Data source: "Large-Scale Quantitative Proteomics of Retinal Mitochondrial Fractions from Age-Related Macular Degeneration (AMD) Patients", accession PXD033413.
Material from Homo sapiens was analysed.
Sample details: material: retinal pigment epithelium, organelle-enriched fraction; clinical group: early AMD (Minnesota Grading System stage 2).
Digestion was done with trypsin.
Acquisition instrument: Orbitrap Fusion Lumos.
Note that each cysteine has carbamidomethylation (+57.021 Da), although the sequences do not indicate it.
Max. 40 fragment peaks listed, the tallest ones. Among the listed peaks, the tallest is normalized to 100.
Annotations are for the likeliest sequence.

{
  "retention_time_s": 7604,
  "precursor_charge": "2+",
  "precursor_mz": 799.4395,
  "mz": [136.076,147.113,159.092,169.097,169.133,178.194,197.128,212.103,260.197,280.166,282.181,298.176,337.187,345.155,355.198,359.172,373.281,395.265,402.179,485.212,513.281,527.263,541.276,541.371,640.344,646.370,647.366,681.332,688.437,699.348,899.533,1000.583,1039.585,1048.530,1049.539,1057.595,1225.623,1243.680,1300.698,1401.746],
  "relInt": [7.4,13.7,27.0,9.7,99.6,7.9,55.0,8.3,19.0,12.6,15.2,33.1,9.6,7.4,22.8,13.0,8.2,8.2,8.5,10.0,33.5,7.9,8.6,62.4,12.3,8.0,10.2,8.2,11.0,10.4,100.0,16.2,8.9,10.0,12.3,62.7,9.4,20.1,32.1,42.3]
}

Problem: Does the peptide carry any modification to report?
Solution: Modifications to report: none.

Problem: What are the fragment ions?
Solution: y1 +K 147.113, y2 +L 260.197, y3 +L 373.281, y5 +PA 541.371, y6 +F 688.437, y8 +PN 899.533, y9 +T 1000.583, y10 +G 1057.595, y11 +W 1243.680, y12 +G 1300.698, y13 +T 1401.746, b2 +PV 197.128, b3 +T 298.176, b4 +G 355.198, b5 +W 541.276, b7 +GT 699.348, y10-H2O 1039.585, b3-H2O 280.166, b4-H2O 337.187, b7-H2O 681.332, a2 169.133, a5 513.281, int(PA) 169.097, int(PN) 212.103, int(PAL) 282.181, int(TGW) 345.155, int(PNF) 359.172, int(PALL) 395.265, int(TGWG) 402.179, int(PNFPA) 527.263, int(PNFPAL) 640.344, W immonium 159.092

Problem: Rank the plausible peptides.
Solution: PVTGWGTPNFPALLK - 99%

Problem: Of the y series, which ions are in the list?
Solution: y1, y2, y3, y5, y6, y8, y9, y10, y11, y12 and y13.